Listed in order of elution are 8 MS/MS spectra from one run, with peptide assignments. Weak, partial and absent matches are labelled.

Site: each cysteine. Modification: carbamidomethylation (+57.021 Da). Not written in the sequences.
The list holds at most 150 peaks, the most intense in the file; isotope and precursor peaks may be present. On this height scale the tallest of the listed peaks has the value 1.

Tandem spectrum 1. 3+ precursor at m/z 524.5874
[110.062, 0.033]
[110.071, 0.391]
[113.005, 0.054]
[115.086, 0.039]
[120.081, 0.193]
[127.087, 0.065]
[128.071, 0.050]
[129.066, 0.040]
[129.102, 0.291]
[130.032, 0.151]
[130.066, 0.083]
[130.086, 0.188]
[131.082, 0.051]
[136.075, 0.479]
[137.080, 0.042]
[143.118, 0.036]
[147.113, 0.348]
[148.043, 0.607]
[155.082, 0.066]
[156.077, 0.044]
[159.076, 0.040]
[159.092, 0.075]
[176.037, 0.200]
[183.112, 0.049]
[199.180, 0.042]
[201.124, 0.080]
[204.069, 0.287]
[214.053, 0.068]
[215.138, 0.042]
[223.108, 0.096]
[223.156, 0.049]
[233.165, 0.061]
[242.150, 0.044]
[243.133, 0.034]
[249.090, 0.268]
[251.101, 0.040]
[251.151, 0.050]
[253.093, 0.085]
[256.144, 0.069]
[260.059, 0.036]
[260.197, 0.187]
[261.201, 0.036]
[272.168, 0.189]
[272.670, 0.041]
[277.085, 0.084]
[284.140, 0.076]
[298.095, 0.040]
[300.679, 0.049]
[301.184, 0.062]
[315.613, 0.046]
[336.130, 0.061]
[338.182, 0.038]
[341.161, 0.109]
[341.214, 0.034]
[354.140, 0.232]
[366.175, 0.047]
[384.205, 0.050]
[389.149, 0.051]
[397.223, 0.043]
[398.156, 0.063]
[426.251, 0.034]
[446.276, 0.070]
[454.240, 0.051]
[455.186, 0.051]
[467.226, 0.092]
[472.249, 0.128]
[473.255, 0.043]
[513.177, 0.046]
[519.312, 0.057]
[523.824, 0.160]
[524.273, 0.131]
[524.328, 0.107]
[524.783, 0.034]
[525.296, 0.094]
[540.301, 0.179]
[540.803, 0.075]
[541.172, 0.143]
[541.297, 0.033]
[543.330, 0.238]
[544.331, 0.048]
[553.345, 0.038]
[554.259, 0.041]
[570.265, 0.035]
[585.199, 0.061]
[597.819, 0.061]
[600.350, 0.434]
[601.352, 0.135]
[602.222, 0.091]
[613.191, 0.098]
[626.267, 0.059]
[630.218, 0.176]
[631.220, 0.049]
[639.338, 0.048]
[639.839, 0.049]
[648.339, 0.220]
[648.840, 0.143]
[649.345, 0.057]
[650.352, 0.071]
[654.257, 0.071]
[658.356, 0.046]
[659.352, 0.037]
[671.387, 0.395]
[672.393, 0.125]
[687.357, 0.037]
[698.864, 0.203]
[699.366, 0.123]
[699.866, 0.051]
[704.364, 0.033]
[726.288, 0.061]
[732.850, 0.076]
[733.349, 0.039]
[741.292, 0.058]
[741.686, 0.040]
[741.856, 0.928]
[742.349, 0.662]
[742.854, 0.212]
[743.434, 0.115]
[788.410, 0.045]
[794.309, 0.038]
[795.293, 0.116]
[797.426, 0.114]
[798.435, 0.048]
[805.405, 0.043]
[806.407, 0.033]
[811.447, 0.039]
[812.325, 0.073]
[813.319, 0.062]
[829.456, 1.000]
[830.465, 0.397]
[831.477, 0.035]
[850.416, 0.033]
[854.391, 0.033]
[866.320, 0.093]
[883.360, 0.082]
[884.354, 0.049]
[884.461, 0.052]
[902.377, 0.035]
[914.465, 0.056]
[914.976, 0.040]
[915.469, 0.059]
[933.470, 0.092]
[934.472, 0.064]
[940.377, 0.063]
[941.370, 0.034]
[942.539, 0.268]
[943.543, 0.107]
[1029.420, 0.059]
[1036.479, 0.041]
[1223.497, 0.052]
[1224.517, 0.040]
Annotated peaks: no assignments
Candidate: no confident match

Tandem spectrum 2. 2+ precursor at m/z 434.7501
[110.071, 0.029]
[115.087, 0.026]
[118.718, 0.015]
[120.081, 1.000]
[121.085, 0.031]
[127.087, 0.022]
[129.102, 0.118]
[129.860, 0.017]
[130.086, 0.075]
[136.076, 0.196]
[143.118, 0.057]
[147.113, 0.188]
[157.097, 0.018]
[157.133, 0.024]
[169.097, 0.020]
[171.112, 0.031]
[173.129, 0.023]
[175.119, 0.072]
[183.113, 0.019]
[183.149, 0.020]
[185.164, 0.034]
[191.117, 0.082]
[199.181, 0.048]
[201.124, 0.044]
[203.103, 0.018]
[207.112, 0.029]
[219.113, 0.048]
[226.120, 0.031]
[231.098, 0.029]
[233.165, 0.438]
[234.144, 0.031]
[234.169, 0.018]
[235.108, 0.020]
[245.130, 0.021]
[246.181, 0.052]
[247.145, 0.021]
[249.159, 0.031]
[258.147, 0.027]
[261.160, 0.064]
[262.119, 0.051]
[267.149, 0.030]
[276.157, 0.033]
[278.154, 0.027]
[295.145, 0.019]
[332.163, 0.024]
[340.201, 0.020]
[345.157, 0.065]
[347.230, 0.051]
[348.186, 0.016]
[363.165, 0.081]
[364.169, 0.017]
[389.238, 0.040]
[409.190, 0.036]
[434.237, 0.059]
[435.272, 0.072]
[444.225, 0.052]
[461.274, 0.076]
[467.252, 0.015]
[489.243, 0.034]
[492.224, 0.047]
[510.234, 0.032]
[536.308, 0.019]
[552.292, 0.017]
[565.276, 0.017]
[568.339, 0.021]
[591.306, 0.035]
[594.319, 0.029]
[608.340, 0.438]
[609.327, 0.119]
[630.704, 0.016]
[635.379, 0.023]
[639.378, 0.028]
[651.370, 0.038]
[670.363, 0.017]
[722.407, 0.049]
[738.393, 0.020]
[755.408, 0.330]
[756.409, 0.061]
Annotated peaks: 147.113 y1 +K | 246.181 y2 +V | 347.230 y3 +T | 461.274 y4 +N | 608.340 y5 +F | 755.408 y6 +F | 261.160 b2 +LF | 129.102 y1-H2O | 130.086 y1-NH3 | 233.165 a2 | 173.129 internal-TV-CO | 183.113 internal-TV-H2O | 201.124 internal-TV | 262.119 internal-FN | 267.149 internal-FF-CO | 295.145 internal-FF | 345.157 internal-FNT-H2O | 363.165 internal-FNT | 409.190 internal-FFN | 510.234 internal-FFNT | 120.081 Imm-F | 121.085 Imm-F iso1 | 234.169 a2 iso1 | 364.169 internal-FNT iso1 | 756.409 y6 iso1
Candidate: LFFNTVK [fairly high, 95%]

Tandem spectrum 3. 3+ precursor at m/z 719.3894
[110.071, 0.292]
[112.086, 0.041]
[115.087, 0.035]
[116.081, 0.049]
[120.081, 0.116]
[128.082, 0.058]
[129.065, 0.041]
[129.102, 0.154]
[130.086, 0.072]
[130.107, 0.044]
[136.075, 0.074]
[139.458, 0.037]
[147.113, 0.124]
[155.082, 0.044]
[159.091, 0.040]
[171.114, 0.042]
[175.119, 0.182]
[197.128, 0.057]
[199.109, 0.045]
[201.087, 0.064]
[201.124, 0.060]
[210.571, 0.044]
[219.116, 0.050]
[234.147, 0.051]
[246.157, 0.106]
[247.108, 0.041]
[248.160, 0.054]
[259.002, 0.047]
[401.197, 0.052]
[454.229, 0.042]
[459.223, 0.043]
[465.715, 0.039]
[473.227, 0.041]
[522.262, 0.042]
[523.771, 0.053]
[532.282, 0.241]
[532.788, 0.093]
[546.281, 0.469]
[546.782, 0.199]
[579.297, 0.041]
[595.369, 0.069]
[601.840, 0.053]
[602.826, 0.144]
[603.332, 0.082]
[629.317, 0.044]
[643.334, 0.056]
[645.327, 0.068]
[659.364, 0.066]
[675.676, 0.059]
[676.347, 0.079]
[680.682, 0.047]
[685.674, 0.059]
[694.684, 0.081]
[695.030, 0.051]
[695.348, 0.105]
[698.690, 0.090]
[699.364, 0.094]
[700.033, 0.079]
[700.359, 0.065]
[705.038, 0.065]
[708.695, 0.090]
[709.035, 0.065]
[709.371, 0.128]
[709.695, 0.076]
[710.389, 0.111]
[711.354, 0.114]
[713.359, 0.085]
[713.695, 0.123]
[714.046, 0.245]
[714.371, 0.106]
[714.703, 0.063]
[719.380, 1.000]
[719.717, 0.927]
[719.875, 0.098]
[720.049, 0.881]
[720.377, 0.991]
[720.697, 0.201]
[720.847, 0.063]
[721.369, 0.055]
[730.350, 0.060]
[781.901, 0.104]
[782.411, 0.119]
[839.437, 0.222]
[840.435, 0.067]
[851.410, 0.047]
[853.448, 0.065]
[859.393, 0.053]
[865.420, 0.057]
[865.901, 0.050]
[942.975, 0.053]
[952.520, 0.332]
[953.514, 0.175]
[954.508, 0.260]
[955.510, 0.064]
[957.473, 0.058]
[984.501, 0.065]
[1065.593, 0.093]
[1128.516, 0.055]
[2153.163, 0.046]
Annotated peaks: 175.119 y1 +R | 595.369 y5 | 710.389 y6 +D | 839.437 y7 +E | 952.520 y8 +L | 1065.593 y9 +L | 601.840 y10^2 +H | 954.508 b8 | 546.281 b9^2 +H | 602.826 b10^2 +L | 659.364 b11^2 +L | 721.369 y12-H2O^2 | 110.071 Imm-H | 112.086 Imm-R-NH3 | 546.782 b9^2 iso1 | 603.332 b10^2 iso1 | 840.435 y7 iso1 | 955.510 b8 iso1
Candidate: GQLRLEQEHLLEDIAHVR [fairly high, 90%]

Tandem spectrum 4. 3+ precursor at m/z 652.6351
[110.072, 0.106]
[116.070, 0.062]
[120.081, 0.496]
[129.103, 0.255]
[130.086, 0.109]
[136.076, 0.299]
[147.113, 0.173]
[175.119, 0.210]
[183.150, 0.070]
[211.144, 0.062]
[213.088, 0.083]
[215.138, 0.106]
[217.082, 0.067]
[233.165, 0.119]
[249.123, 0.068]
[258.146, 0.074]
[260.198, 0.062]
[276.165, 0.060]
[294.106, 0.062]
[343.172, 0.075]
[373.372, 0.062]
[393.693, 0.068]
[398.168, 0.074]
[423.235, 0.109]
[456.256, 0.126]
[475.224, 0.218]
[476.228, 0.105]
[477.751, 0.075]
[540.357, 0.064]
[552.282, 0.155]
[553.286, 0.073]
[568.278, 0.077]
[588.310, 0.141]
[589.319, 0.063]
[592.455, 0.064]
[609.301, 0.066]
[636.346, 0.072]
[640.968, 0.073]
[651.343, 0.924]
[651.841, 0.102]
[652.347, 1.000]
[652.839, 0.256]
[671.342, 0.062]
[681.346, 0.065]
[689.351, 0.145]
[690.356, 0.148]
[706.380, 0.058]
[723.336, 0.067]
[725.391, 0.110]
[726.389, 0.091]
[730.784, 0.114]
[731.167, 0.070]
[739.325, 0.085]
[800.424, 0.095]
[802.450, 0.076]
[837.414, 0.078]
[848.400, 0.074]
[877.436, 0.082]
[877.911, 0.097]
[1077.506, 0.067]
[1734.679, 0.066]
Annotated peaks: no assignments
Candidate: unidentified

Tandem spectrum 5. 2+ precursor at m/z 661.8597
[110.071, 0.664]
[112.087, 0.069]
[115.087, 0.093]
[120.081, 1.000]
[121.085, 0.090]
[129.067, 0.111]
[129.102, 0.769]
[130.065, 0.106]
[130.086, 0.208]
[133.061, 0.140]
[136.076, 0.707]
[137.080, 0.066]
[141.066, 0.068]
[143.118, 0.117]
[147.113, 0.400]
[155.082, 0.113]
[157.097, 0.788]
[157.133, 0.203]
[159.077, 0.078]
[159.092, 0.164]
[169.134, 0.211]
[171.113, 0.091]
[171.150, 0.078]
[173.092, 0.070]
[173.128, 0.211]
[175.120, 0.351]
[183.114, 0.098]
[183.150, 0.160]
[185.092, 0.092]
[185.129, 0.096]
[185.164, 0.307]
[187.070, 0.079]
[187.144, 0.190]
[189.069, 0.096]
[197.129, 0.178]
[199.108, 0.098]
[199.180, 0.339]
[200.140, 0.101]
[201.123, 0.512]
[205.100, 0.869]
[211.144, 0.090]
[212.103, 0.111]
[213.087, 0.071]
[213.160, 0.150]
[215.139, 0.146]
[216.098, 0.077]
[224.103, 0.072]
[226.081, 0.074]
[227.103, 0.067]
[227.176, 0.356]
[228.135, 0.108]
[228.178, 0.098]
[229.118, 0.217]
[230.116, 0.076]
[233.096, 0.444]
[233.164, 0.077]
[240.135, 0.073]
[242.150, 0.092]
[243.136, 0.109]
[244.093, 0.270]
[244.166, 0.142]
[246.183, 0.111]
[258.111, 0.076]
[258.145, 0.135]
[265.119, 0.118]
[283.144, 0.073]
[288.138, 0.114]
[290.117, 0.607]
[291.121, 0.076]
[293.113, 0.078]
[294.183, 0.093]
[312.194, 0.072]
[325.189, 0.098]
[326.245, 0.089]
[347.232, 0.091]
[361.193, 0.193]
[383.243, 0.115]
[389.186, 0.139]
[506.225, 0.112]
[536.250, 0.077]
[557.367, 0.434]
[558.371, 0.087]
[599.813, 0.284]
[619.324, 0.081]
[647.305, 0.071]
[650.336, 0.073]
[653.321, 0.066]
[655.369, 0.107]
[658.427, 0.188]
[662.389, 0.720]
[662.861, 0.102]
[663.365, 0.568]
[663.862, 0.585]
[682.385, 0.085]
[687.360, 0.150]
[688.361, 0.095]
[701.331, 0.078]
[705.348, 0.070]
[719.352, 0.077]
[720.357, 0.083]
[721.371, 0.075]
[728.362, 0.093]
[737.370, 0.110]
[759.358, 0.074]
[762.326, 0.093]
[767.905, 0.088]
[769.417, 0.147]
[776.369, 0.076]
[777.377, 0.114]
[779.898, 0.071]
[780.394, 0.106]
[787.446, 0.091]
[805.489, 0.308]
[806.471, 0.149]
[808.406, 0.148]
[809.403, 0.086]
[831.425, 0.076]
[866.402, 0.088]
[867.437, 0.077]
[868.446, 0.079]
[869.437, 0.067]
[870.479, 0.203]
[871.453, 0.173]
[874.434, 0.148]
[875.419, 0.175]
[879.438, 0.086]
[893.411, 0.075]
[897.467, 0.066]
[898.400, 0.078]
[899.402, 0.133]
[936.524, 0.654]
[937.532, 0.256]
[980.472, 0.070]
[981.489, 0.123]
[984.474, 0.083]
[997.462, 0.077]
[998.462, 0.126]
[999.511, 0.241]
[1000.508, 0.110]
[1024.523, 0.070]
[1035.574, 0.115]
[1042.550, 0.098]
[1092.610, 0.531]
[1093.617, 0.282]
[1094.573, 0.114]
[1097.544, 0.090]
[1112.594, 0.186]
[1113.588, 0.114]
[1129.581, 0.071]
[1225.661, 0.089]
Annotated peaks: 147.113 y1 +K | 246.183 y2 +V | 189.069 b2 +GM | 288.138 b3 +V | 389.186 b4 +T | 129.102 y1-H2O | 130.086 y1-NH3 | 361.193 a4 | 136.076 Imm-Y | 137.080 Imm-Y iso1
Candidate: GMVTDKYGKPVK [very low, 30%]

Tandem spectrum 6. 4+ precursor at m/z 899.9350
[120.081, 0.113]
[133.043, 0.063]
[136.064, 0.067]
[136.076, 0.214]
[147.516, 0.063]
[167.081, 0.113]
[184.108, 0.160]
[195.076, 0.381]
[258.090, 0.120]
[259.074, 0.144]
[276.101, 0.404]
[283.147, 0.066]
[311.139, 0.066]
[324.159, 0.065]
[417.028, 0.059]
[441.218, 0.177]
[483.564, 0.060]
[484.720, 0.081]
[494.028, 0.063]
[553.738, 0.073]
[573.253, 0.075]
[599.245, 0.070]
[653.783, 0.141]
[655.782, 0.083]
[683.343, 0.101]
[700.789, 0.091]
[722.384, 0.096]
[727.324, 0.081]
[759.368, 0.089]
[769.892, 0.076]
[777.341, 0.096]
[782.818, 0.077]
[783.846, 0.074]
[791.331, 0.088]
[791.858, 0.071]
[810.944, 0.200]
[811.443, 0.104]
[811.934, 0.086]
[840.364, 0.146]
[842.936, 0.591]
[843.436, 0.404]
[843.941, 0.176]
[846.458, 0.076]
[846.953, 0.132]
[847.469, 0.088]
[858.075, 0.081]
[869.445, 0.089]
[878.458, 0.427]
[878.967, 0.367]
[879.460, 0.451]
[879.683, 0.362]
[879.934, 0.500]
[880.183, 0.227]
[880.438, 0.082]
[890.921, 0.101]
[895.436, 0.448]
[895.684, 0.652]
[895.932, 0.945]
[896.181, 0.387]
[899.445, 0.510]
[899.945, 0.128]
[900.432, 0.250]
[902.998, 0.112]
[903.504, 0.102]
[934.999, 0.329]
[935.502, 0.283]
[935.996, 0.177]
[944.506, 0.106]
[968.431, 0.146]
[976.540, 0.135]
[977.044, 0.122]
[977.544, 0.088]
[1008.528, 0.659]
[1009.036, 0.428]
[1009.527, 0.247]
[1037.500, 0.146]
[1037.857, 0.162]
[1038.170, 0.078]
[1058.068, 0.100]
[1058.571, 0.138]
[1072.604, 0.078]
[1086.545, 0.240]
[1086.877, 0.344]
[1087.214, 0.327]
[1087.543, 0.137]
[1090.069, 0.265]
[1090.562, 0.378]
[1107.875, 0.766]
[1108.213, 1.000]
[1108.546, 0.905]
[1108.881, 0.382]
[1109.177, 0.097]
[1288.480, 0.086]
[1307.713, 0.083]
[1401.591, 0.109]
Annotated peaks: 441.218 y3 +FM[Oxidation]K | 683.343 y5 +IE | 722.384 y12^2 | 842.936 y15^2 +PSG | 878.458 y16^2 +A | 934.999 y17^2 +I | 1008.528 y18^2 +F | 1090.069 y19^2 +Y | 1107.875 y28^3 | 276.101 b2 +QM[Oxidation] | 573.253 b9^2 | 791.331 b12^2 +CLY | 944.506 y8-CH4SO | 1072.604 y9-CH4SO | 810.944 y15-CH4SO^2 | 846.458 y16-CH4SO^2 | 869.445 y16-H2O^2 | 902.998 y17-CH4SO^2 | 976.540 y18-CH4SO^2 | 1058.068 y19-CH4SO^2 | 258.090 b2-H2O | 259.074 b2-NH3 | 840.364 b7-NH3 | 968.431 b8-NH3 | 484.720 b8-NH3^2 | 1288.480 b10-NH3 | 1401.591 b11-NH3 | 700.789 b11-H2O^2 | 782.818 b12-NH3^2 | 895.436 p-H2O^4 | 895.684 p-NH3^4 | 311.139 internal-YF | 120.081 Imm-F | 133.043 Imm-C(cam) | 136.076 Imm-Y | 811.443 y15-CH4SO^2 iso1 | 843.436 y15^2 iso1 | 843.941 y15^2 iso2 | 846.953 y16-CH4SO^2 iso1 | 878.967 y16^2 iso1 | 895.932 p-NH3^4 iso1 | 896.181 p-NH3^4 iso2 | 903.504 y17-CH4SO^2 iso1 | 935.502 y17^2 iso1 | 935.996 y17^2 iso2 | 977.044 y18-CH4SO^2 iso1 | 977.544 y18-CH4SO^2 iso2 | 1009.036 y18^2 iso1 | 1058.571 y19-CH4SO^2 iso1 | 1090.562 y19^2 iso1 | 1108.213 y28^3 iso1 | 1108.546 y28^3 iso2 | 1108.881 y28^3 iso3
Candidate: QM[Oxidation]PDNRVQCCLYFIAPSGHGLKPLDIEFM[Oxidation]K [fairly high, 90%]

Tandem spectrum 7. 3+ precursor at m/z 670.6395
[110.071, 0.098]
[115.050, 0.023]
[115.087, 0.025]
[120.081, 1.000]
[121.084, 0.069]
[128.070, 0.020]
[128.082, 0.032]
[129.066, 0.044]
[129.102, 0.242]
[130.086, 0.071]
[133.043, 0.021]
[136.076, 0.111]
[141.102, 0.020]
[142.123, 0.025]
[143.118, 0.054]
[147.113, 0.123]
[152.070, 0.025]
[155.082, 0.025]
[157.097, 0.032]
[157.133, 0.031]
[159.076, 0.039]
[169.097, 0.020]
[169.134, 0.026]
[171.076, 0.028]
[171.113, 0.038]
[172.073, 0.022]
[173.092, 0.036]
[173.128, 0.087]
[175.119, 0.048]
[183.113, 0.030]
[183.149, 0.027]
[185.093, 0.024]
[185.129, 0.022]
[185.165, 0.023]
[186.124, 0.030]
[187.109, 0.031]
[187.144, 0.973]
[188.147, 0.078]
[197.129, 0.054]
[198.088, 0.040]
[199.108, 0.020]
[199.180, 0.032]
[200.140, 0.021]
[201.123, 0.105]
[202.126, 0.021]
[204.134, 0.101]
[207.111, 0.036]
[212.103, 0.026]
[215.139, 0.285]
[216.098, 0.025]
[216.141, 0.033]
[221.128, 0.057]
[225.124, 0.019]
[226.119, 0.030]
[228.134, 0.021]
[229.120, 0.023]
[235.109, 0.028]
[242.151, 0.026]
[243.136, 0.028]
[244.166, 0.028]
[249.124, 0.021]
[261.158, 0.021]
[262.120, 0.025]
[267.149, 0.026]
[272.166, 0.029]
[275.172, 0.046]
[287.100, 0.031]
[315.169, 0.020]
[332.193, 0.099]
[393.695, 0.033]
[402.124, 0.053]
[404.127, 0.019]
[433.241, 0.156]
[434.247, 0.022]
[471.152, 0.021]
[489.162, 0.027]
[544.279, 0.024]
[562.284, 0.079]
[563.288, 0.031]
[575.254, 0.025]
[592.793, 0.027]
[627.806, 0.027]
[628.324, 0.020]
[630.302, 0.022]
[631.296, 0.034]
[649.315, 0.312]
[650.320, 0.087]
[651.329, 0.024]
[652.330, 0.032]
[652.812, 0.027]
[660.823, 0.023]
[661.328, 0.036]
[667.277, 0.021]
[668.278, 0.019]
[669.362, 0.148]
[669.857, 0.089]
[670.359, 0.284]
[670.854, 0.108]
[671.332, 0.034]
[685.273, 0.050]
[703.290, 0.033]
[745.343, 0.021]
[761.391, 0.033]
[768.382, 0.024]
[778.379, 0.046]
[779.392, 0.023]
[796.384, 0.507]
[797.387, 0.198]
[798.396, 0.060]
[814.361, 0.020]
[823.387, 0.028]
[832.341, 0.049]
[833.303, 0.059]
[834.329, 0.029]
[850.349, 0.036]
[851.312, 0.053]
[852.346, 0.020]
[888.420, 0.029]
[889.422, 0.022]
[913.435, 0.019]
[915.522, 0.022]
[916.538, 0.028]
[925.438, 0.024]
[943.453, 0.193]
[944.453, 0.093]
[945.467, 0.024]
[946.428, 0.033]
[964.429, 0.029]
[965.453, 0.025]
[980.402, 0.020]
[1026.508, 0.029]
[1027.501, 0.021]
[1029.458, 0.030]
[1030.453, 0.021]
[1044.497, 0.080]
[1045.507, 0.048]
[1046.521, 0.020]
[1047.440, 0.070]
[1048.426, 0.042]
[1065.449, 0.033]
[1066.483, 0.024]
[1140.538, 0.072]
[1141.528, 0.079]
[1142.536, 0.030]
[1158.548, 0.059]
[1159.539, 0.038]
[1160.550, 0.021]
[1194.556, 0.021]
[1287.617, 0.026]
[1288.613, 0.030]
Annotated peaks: no assignments
Candidate: none found

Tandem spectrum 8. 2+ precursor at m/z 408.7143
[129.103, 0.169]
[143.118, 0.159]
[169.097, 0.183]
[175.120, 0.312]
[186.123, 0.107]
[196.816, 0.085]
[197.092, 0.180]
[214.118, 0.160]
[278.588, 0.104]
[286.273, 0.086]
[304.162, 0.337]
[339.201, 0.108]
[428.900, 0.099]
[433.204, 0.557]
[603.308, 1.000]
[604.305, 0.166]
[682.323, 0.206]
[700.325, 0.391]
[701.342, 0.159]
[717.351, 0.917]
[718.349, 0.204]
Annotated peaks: no assignments
Candidate: unidentified

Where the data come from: The study covers Homo sapiens and Mus musculus. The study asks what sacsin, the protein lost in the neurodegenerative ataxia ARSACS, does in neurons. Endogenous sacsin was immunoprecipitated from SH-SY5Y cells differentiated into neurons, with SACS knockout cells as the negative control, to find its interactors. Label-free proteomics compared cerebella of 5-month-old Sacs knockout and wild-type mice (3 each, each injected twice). Recorded for this sample: strain: C57BL/6; material: cerebellum; genotype: Sacs knockout; extract: whole tissue lysate (8 M urea); method: Orbitrap Exploris 480. The peptides result from digestion with trypsin. Spectra were acquired by HCD fragmentation.